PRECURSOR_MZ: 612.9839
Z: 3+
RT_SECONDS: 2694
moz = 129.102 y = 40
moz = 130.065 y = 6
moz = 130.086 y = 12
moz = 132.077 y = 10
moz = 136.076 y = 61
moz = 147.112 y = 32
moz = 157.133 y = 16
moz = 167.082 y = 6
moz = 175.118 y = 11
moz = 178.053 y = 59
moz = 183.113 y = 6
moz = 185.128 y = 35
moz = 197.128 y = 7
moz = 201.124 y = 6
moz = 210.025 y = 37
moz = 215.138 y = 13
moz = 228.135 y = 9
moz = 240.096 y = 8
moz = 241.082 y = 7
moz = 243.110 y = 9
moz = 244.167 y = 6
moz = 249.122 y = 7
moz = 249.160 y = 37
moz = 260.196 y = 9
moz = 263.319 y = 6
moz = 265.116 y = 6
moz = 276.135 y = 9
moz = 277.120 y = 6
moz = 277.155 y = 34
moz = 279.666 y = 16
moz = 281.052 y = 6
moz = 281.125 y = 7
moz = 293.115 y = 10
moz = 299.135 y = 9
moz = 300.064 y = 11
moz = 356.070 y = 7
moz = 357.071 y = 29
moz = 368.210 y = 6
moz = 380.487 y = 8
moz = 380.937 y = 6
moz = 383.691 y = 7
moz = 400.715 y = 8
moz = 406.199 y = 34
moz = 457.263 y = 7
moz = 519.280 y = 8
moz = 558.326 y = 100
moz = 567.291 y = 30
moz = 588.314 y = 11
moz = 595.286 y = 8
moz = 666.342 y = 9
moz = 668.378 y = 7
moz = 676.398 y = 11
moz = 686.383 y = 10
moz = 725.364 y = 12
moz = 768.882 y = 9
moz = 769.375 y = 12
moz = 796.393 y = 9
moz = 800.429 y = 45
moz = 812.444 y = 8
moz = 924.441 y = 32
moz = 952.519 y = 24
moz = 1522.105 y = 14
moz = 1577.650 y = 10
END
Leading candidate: IYELFEEINQPNSIK [99%]
Modified residues: none
Theoretical neutral mass: 1835.9305 Da
Matched intensity: 55%
Source protein: Nuclear pore complex protein nup54 (nup54, Q55BX5)
Organism: Dictyostelium discoideum
Observed mass: 1835.930 Da
Residues the ladder does not order: I1-Y2, P11-S13
Assignments:
129.102 → y1-H2O
130.086 → y1-NH3
136.076 → imm. Y
147.112 → y1
183.113 → internal SI-H2O
201.124 → internal SI
228.135 → internal IN
243.110 → internal NQ
249.122 → internal FE-CO
249.160 → a2
260.196 → y2
265.116 → internal YE-CO
277.120 → internal FE
277.155 → b2
279.666 → y5++
281.125 → internal PNS-H2O
293.115 → internal YE
299.135 → internal PNS
400.715 → y7++
406.199 → b3
457.263 → y8++
519.280 → b4
558.326 → y5
666.342 → b5
668.378 → y6-H2O
686.383 → y6
800.429 → y7
924.441 → b7

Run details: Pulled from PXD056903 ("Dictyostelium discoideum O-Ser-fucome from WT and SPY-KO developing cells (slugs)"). The analysed material came from Dictyostelium discoideum. O-fucosylated proteins of Dictyostelium discoideum slugs were captured by immunoprecipitation with anti-O-Ser-fucose antibodies. Wild-type AX3 was compared with a spy knockout lacking the O-fucosyltransferase, using three biological replicates with three technical replicates each. Experimental condition: strain: AX3; genotype: wild type; treatment: immunoprecipitation with anti-O-Ser-fucose antibody; extract: anti-FOS immunoprecipitate. The protease here was trypsin. Fragmentation by HCD; spectra measured on Q Exactive Plus.